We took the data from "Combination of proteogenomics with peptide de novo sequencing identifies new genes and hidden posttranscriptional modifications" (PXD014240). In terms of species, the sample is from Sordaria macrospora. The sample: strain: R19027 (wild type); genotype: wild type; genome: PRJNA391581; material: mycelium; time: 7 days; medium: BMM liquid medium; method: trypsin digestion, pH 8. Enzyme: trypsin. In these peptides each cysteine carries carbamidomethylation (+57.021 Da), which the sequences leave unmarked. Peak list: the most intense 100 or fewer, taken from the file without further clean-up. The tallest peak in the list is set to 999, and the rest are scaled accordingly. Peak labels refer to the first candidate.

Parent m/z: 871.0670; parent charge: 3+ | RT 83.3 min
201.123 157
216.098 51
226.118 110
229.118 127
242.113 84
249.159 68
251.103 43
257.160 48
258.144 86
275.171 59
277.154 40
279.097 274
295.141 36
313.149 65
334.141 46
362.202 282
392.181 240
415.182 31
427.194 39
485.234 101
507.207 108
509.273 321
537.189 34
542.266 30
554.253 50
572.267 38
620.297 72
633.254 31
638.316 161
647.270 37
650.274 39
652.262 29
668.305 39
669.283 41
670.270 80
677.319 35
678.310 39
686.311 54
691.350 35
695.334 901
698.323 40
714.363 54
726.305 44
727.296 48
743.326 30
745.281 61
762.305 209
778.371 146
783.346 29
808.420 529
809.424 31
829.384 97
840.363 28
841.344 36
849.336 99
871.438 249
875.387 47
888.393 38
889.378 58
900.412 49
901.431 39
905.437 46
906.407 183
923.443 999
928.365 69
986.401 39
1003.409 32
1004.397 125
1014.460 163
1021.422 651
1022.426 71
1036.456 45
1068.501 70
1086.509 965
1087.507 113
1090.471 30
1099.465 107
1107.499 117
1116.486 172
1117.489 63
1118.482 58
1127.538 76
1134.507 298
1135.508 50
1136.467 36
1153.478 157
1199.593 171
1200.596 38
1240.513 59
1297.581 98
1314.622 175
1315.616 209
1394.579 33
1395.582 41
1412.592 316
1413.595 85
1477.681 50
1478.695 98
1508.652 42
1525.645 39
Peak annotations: 275.171 y2; 362.202 y3; 509.273 y4; 638.316 y5; 695.334 y6; 808.420 y7; 923.443 y8; 1086.509 y9; 1199.593 y10; 1314.622 y11; 1477.681 y12; 485.234 b5; 572.267 b6; 686.311 b7; 743.326 b8; 1021.422 b10; 1134.507 b11; 1297.581 b12; 1412.592 b13; 257.160 y2-H2O; 258.144 y2-NH3; 620.297 y5-H2O; 677.319 y6-H2O; 678.310 y6-NH3; 905.437 y8-H2O; 1068.501 y9-H2O; 242.113 b3-H2O; 554.253 b6-H2O; 668.305 b7-H2O; 669.283 b7-NH3; 726.305 b8-NH3; 888.393 b9-H2O; 889.378 b9-NH3; 1003.409 b10-H2O; 1004.397 b10-NH3; 1116.486 b11-H2O; 1394.579 b13-H2O; 1395.582 b13-NH3; 1508.652 b14-NH3; 201.123 int DI-CO; 216.098 int QS; 226.118 int PQ; 229.118 int DI; 249.159 int IY-CO; 251.103 int YD-CO; 277.154 int IY; 279.097 int YD; 295.141 int SPQ-H2O; 313.149 int SPQ; 334.141 int GEF; 392.181 int YDI; 415.182 int DLGE; 427.194 int PQSN; 507.207 int DIYD; 809.424 y7 isotope; 1022.426 b10 isotope; 1087.507 y9 isotope; 1117.489 b11-H2O isotope; 1135.508 b11 isotope; 1200.596 y10 isotope; 1315.616 y11 isotope; 1413.595 b13 isotope
Proposed peptide: ATSPQSNGYDIYDLYDLGEFSQK [0.99]
Mods: none; Elemental formula: C116H167N27O42